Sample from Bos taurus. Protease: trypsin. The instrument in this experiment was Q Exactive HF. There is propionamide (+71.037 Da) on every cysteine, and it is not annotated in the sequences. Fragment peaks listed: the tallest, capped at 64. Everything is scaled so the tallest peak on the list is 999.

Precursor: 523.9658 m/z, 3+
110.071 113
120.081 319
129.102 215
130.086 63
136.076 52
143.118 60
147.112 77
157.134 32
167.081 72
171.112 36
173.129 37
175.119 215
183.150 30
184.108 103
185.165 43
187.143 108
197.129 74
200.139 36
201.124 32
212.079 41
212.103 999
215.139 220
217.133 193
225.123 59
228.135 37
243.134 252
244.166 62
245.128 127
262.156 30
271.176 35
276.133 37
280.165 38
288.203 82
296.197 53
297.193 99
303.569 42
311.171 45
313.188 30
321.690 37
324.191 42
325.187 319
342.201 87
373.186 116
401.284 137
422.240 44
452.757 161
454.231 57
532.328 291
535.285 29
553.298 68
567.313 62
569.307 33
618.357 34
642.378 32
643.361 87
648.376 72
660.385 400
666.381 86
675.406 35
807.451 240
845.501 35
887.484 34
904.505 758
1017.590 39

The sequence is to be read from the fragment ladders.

A neutral mass of 1568.876 Da follows from the precursor at m/z 523.9658 with charge 3+.

y ions: C-terminus first, starting mass water plus a proton (19.018):
y1 175.119: +156.101 = R
y2 288.203: +113.084 = L/I
y3 401.284: +113.081 = L/I
y4 532.328: +131.044 = M
y5 660.385: +128.057 = Q
y6 807.451: +147.066 = F
y7 904.505: +97.054 = P
y8 1017.590: +113.085 = L/I
The whole peptide (MH+) lies 552.29 above the last y ion, matching unidentified residues

Reading the b ions from the N-terminus, with a proton (1.007) as the start:
b2 243.134: +242.127 = possibly E + L/I, or K + N (order not shown)
b3 342.201: +99.067 = V
b5 553.298: +211.097 = possibly N + P (order not shown)
b6 666.381: +113.083 = L/I

Together the steps give [242.127 Da]V[211.097 Da]LPFQMLLR, with each open stretch written as its mass. Any L could be I.

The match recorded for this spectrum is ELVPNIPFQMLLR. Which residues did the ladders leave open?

242.127 = EL (calculated 242.127)
211.097 = PN (calculated 211.096)
Calculated mass 1568.875 Da; observed 1568.876 Da.

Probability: 99%
Fragment assignments: int. PN 212.103, y7 904.505, y5 660.385, imm(F) 120.081, int. PNI 325.187, y4 532.328, b2 243.134, y6 807.451, a2 215.139, y1 175.119, int. PF-CO 217.133, y7²⁺ 452.757, y3 401.284, int. PF 245.128, int. PFQ 373.186, int. PN-CO 184.108, b3 342.201, y5-NH3 643.361, b6 666.381, y2 288.203, int. VP 197.129, b6-H2O 648.376, b5 553.298, b2-H2O 225.123, int. VPN 311.171, int. PNIP 422.240, b3-H2O 324.191, y8 1017.590, int. NI 228.135, int. FQ 276.133, int. NI-CO 200.139, y2-NH3 271.176, y7-NH3 887.484, int. PNIPF 569.307, b5-H2O 535.285